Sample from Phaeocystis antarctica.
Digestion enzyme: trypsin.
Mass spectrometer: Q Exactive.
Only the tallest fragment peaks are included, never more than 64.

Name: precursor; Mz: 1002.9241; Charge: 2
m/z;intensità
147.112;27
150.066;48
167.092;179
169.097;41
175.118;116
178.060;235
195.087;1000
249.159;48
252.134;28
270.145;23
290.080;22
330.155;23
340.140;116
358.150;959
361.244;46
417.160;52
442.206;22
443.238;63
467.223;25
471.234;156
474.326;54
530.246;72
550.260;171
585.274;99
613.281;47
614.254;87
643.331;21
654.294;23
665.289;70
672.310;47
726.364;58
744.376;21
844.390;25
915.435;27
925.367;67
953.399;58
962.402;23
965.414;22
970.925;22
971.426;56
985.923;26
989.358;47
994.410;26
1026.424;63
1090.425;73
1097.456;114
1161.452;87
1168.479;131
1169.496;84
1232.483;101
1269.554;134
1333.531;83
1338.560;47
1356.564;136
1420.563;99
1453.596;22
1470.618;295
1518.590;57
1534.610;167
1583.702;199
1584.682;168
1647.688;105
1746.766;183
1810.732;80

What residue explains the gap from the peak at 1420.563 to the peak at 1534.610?
Observed difference: 114.047. Matching residue: asparagine (N). Residue mass: 114.043.

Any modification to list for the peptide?
Yes, specifically oxidation on M14.

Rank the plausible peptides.
GHYLNSTAATMEDM(ox)YER [highly likely]

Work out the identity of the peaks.
a2: 167.092
y1: 175.118
b2: 195.087
a3: 330.155
b3-H2O: 340.140
b3: 358.150
a4: 443.238
y3: 467.223
b4: 471.234
y4-CH4SO: 550.260
b5: 585.274
y4: 614.254
b6-H2O: 654.294
y5-CH4SO: 665.289
b6: 672.310
b8: 844.390
b9: 915.435
y7-CH4SO: 925.367
y16-H2O++: 965.414
precursor-CH4SO++: 970.925
y7: 989.358
precursor-NH3++: 994.410
y8: 1090.425
y9-CH4SO: 1097.456
y9: 1161.452
y10: 1232.483
y11: 1333.531
y12-CH4SO: 1356.564
y12: 1420.563
y13-CH4SO: 1470.618
y13: 1534.610
y14-CH4SO: 1583.702
y14: 1647.688
y15-CH4SO: 1746.766
y15: 1810.732

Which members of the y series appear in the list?
y1, y3, y4, y7, y8, y9, y10, y11, y12, y13, y14 and y15.

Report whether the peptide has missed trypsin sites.
Missed sites: 0.